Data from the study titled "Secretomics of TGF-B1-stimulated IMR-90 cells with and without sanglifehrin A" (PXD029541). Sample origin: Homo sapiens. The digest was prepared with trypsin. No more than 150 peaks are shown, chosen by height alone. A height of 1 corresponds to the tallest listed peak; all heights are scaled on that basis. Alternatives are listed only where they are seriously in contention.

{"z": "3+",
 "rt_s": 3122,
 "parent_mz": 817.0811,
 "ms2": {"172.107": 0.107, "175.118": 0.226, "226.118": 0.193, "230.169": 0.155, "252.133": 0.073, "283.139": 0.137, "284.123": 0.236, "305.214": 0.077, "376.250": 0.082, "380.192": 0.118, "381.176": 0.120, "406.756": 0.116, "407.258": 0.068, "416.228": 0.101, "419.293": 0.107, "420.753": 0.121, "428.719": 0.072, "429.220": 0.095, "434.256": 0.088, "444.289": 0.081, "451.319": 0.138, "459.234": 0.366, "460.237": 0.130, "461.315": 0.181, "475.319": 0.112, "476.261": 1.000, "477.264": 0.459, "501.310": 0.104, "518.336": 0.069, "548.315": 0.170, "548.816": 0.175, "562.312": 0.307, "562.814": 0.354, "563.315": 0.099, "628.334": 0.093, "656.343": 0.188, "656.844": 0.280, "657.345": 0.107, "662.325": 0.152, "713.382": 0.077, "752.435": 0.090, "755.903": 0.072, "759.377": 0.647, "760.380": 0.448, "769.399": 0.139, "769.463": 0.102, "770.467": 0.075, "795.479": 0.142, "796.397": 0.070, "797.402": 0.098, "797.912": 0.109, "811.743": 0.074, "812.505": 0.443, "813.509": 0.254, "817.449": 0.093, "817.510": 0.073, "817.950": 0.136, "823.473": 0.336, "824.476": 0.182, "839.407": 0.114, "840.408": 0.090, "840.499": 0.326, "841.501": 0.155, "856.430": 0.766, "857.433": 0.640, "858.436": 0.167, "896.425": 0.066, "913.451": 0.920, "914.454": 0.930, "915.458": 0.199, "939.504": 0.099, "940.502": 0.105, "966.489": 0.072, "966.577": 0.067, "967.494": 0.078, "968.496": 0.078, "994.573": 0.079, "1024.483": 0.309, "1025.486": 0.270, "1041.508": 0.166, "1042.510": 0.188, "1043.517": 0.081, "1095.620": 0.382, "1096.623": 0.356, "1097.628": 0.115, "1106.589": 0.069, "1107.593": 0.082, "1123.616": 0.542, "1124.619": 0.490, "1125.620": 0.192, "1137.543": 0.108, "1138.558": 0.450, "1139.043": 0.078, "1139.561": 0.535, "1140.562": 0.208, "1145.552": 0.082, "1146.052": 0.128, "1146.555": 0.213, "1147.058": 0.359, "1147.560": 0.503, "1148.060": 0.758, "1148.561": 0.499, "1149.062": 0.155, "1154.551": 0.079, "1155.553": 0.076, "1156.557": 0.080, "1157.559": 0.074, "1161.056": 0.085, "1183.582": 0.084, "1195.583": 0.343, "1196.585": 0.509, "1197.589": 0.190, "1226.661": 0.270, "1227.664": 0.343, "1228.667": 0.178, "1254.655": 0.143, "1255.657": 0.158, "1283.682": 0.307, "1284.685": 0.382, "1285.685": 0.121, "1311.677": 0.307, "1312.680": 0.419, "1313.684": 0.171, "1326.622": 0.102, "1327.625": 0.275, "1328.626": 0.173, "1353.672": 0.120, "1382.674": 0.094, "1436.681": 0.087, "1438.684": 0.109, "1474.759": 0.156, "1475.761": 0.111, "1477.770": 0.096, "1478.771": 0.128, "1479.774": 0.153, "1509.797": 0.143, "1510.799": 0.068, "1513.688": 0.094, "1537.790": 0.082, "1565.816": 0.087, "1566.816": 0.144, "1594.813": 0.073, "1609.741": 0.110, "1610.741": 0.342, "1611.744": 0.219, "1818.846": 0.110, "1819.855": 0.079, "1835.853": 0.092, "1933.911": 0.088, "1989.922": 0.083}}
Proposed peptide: (tmtpro)-RGPPGAPGEMGPQGPPGEPGFR, almost certain
PTMs: a TMTpro tag on the N-terminus; Share of listed intensity explained: 65%; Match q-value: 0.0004; From protein: Collagen alpha-2(IV) chain (COL4A2, P08572); Location: 1410-1431; Organism: Homo sapiens; Observed mass: 2448.221 Da
Peaks accounted for:
* 175.118 = y1
* 226.118 = internal PQ
* 252.133 = internal GPP
* 283.139 = internal GPQ
* 284.123 = internal PGE
* 305.214 = whole tag
* 380.192 = y7(2+)
* 381.176 = internal PPGE
* 420.753 = b6(2+)
* 428.719 = y8(2+)
* 459.234 = y4-NH3
* 460.237 = y4-NH3 13C
* 461.315 = b1
* 476.261 = y4
* 477.264 = y4 13C
* 501.310 = b2-NH3
* 518.336 = b2
* 562.312 = b9(2+)
* 562.814 = b9(2+) 13C
* 563.315 = b9(2+) 13C2
* 656.343 = b11(2+)
* 656.844 = b11(2+) 13C
* 657.345 = b11(2+) 13C2
* 662.325 = y6
* 752.435 = b5-NH3
* 759.377 = y7
* 760.380 = y7 13C
* 769.463 = b5
* 770.467 = b5 13C
* 797.402 = b14(2+)
* 812.505 = a6
* 813.509 = a6 13C
* 823.473 = b6-NH3
* 824.476 = b6-NH3 13C
* 839.407 = y8-NH3
* 840.408 = y8-NH3 13C
* 840.499 = b6
* 841.501 = b6 13C
* 856.430 = y8
* 857.433 = y8 13C
* 858.436 = y8 13C2
* 896.425 = y9-NH3
* 913.451 = y9
* 914.454 = b17-NH3(2+)
* 966.577 = a8
* 994.573 = b8
* 1024.483 = y10-NH3
* 1025.486 = y10-NH3 13C
* 1041.508 = y10
* 1042.510 = y10 13C
* 1043.517 = y10 13C2
* 1095.620 = a9
* 1096.623 = a9 13C
* 1097.628 = a9 13C2
* 1106.589 = b9-NH3
* 1107.593 = b9-NH3 13C
* 1123.616 = b9
* 1124.619 = b9 13C
* 1125.620 = b9 13C2
* 1138.558 = y11
* 1139.561 = y11 13C
* 1140.562 = y11 13C2
* 1195.583 = y12
* 1226.661 = a10
* 1227.664 = a10 13C
* 1228.667 = a10 13C2
* 1254.655 = b10
* 1255.657 = b10 13C
* 1283.682 = a11
* 1284.685 = a11 13C
* 1285.685 = a11 13C2
* 1311.677 = b11
* 1312.680 = b11 13C
* 1313.684 = b11 13C2
* 1326.622 = y13
* 1609.741 = y16